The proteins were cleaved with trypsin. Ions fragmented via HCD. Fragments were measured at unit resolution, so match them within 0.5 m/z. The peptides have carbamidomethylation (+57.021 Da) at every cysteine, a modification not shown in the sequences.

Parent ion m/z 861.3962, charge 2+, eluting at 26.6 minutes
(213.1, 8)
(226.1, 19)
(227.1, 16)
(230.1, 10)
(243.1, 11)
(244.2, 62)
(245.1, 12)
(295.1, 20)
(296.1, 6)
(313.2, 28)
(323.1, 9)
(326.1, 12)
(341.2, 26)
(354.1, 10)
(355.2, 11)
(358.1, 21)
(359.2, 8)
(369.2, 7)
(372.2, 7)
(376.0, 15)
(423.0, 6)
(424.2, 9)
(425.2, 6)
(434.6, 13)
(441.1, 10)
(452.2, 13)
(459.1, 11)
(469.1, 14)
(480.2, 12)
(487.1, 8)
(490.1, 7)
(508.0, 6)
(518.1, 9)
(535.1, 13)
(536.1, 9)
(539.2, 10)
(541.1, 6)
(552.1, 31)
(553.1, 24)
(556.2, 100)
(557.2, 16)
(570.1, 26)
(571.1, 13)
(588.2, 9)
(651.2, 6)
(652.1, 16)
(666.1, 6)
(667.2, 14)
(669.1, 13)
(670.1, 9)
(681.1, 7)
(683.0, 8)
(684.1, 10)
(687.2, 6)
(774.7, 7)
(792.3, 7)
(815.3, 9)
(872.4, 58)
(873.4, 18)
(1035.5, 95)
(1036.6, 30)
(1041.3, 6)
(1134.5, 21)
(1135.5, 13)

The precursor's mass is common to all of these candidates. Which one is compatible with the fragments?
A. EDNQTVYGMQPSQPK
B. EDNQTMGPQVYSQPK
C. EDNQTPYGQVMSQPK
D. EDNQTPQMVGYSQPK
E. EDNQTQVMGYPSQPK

A, sequence EDNQTVYGMQPSQPK. Matched b and y ions by option: 14 for A, 10 for B, 8 for C, 8 for D and 10 for E.

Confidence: 0.99
Fragment annotation: 556.2: y5; 1035.5: y9; 244.2: y2; 872.4: y8; 1036.6: y9 iso1; 341.2: b3-H2O; 570.1: b5-H2O; 1134.5: y10; 226.1: y2-H2O; 873.4: y8 iso1; 557.2: y5 iso1; 469.1: b4-H2O; 1135.5: y10 iso1; 355.2: y3-NH3; 459.1: a4 or y4; 539.2: y5-NH3; 354.1: y3-H2O; 815.3: y7; 588.2: b5; 487.1: b4; 372.2: y3; 687.2: b6